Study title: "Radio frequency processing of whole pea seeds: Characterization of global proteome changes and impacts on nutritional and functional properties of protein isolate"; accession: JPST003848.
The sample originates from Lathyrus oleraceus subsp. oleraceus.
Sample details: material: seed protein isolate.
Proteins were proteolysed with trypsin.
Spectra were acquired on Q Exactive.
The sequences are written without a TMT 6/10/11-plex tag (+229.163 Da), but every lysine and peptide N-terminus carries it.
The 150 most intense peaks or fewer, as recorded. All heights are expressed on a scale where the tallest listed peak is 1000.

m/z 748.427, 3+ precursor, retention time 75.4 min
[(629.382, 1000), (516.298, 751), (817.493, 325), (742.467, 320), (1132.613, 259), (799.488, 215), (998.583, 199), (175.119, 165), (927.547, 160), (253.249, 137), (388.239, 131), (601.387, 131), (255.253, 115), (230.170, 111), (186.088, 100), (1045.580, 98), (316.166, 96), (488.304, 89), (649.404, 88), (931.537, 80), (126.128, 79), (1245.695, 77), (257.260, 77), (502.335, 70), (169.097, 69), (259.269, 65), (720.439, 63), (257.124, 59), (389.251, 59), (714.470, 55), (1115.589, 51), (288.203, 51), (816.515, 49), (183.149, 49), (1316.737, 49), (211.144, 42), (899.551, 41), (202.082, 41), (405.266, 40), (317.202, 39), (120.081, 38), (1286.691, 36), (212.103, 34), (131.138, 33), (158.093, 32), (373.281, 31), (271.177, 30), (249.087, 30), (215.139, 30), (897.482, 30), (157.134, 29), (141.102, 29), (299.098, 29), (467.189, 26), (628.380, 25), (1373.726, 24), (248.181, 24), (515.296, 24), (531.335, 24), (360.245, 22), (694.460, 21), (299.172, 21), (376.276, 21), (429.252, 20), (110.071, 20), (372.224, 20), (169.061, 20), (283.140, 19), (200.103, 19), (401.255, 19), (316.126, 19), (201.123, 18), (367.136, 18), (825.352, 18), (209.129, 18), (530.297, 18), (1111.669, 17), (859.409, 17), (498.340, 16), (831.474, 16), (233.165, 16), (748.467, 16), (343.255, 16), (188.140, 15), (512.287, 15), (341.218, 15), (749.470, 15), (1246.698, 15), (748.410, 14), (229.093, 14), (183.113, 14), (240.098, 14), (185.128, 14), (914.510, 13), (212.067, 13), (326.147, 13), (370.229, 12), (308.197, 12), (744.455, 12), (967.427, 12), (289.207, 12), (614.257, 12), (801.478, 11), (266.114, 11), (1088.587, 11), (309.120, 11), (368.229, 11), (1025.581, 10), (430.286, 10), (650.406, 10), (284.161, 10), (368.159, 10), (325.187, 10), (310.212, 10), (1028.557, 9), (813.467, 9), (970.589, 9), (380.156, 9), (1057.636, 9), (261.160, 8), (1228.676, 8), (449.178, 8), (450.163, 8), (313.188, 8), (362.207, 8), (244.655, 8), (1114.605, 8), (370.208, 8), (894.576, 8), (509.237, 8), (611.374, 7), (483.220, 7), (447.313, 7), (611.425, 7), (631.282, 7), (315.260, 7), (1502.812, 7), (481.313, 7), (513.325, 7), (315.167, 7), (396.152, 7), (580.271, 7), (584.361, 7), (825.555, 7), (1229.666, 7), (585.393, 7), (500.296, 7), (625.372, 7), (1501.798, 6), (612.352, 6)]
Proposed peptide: SAQLIGQAISNNPAFITLR, probability 99%
Modifications: only the fixed ones | Elemental formula: C97[13C]4H168N27[15N]O29 | Bonds covered: 18 of 18 | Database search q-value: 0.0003 | Order not shown by the fragments: none
Fragment annotation: 629.382 is b4; 516.298 is b3; 817.493 is y7; 742.467 is b5; 1132.613 is y10; 799.488 is b6; 998.583 is b8; 175.119 is y1; 927.547 is b7; 388.239 is b2; 601.387 is a4; 230.170 is tag ion; 186.088 is int. GQ; 1045.580 is y9; 316.166 is int. PAF; 488.304 is a3; 649.404 is y5; 931.537 is y8; 126.128 is reporter; 1245.695 is y11; 502.335 is y4; 169.097 is int. PA; 720.439 is y6; 257.124 is int. GQA; 389.251 is y3; 714.470 is a5; 1115.589 is y10-NH3; 288.203 is y2; 1316.737 is y12; 899.551 is a7; 202.082 is int. SN; 317.202 is b1; 120.081 is immonium F; 212.103 is int. NP; 131.138 is reporter; 158.093 is y1-NH3; 271.177 is y2-NH3; 215.139 is int. IT; 157.134 is int. AI-CO; 141.102 is int. PA-CO; 360.245 is a2; 299.172 is int. IGQ; 429.252 is int. PAFI; 372.224 is y3-NH3; 283.140 is int. NPA; 200.103 is int. AQ; 316.126 is int. SNN; 201.123 is int. IS; 530.297 is int. PAFIT; 1111.669 is b9; 233.165 is int. FI-CO; 1246.698 is y11 M+1; 229.093 is int. NN; 183.113 is int. IS-H2O; 185.128 is int. AI; 914.510 is y8-NH3; 326.147 is int. NNP; 370.229 is b2-H2O; 289.207 is y2 M+1; 650.406 is y5 M+1; 1028.557 is y9-NH3; 970.589 is a8; 261.160 is int. FI; 1228.676 is y11-NH3; 313.188 is int. AQL; 362.207 is int. FIT; 1114.605 is y10-H2O; 370.208 is int. IGQA; 611.374 is b4-H2O; 315.167 is int. ISN; 612.352 is b4-NH3